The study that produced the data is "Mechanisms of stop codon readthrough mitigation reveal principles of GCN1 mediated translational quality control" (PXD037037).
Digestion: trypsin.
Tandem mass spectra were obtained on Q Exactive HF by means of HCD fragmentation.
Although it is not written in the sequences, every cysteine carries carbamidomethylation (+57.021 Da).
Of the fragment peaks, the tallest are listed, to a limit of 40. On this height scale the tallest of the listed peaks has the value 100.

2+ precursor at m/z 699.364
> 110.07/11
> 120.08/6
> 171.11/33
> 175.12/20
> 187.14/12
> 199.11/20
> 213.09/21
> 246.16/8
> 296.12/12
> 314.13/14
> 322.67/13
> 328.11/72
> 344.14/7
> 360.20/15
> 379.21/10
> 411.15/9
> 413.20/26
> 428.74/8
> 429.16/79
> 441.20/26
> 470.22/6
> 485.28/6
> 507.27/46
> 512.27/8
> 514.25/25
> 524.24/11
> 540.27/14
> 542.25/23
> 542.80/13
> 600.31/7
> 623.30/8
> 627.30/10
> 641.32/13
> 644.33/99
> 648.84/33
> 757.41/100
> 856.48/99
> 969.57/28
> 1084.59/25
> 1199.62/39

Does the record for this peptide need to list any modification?
Modifications to report: none.

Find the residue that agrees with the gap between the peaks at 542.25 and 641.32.
It works out to 99.07, which fits valine (V) (residue mass 99.07).

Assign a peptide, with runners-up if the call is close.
{"TPDDIVLHFNAR": "99%"}

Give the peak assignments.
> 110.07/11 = imm H
> 120.08/6 = imm F
> 171.11/33 = a2
> 175.12/20 = y1
> 187.14/12 = ?
> 199.11/20 = b2
> 213.09/21 = PD internal
> 246.16/8 = y2
> 296.12/12 = b3-H2O
> 314.13/14 = b3
> 322.67/13 = ?
> 328.11/72 = PDD internal
> 344.14/7 = DDI internal
> 360.20/15 = y3
> 379.21/10 = y6++
> 411.15/9 = b4-H2O
> 413.20/26 = ?
> 428.74/8 = y7++
> 429.16/79 = b4
> 441.20/26 = PDDI internal
> 470.22/6 = HFNA internal
> 485.28/6 = y8++
> 507.27/46 = y4
> 512.27/8 = ?
> 514.25/25 = a5
> 524.24/11 = b5-H2O
> 540.27/14 = PDDIV internal
> 542.25/23 = b5
> 542.80/13 = y9++
> 600.31/7 = y10++
> 623.30/8 = b6-H2O
> 627.30/10 = y5-NH3
> 641.32/13 = b6
> 644.33/99 = y5
> 648.84/33 = y11++
> 757.41/100 = y6
> 856.48/99 = y7
> 969.57/28 = y8
> 1084.59/25 = y9
> 1199.62/39 = y10

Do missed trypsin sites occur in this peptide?
None present.

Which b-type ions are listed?
b2, b3, b4, b5 and b6.

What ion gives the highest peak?
The m/z 757.41 peak is y6, meaning the last 6 residues (LHFNAR), charge 1+.